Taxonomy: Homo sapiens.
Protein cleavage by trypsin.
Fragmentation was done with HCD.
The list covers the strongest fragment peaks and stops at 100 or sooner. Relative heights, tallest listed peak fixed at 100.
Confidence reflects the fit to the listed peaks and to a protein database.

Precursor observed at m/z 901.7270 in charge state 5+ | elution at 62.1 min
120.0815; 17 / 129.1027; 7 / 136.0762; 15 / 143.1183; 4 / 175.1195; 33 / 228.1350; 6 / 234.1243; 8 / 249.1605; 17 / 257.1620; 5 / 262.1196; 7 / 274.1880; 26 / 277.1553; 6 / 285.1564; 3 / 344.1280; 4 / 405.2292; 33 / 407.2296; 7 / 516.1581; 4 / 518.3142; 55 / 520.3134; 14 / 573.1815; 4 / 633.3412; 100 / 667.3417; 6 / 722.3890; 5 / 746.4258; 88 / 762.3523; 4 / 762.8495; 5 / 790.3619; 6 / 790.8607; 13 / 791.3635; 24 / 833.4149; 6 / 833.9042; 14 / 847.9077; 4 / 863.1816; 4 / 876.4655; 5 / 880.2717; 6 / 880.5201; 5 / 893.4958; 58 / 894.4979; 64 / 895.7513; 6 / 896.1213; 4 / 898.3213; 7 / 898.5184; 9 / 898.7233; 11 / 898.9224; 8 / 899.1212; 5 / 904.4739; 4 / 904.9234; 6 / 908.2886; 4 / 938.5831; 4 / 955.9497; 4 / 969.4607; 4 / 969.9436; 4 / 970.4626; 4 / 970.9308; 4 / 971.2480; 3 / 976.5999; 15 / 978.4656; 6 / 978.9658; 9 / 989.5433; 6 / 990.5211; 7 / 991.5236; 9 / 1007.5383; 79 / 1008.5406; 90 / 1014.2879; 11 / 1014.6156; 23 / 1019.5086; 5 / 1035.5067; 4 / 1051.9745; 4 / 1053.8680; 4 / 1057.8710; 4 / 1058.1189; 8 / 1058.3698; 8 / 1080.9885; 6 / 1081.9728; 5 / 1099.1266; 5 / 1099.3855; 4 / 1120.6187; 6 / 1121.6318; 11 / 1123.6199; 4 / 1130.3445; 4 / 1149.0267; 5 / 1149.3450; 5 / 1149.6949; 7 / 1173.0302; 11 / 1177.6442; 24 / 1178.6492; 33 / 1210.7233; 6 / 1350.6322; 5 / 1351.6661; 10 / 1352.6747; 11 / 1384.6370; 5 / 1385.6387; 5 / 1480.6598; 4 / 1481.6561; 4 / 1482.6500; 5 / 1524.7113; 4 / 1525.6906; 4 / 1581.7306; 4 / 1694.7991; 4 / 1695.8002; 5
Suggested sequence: LYEENKVIAGFSLLNLLFKQGRAGLIRGVVEKLIGLYNQK
Match confidence: 0.90
PTMs: none
Formula: C209H343N55O55
Monoisotopic mass: 4503.5734 Da
Matched intensity: 22%
Cleavages seen: 11 of 39
From protein: Synaptic vesicle membrane protein VAT-1 homolog-like (VAT1L, Q9HCJ6)
Organism: Homo sapiens
Measured neutral mass: 4503.599 Da
Order not fixed by the main ion series: L1-Y2, E3-V7, G10-F11, F18-I34, G35-K40
Ion assignments: immonium F = 120.0815, y1-18 = 129.1027, immonium Y = 136.0762, a2 = 249.1605, y2-18 = 257.1620, b2 = 277.1553, b12-18^2 = 667.3417, y6 = 722.3890, y23^3 = 863.1816, b7 = 876.4655, b16-17^2 = 894.4979, p-17^5 = 898.3213, p-17^5+i = 898.5184, p-17^5+2i = 898.7233, p-17^5+3i = 898.9224, y25^3 = 938.5831, y26^3 = 976.5999, b8 = 989.5433, y27^3 = 1014.2879, y27^3+i = 1014.6156, y28^3 = 1051.9745, y29^3 = 1080.9885, y31^3 = 1149.0267, b12 = 1351.6661, b12+i = 1352.6747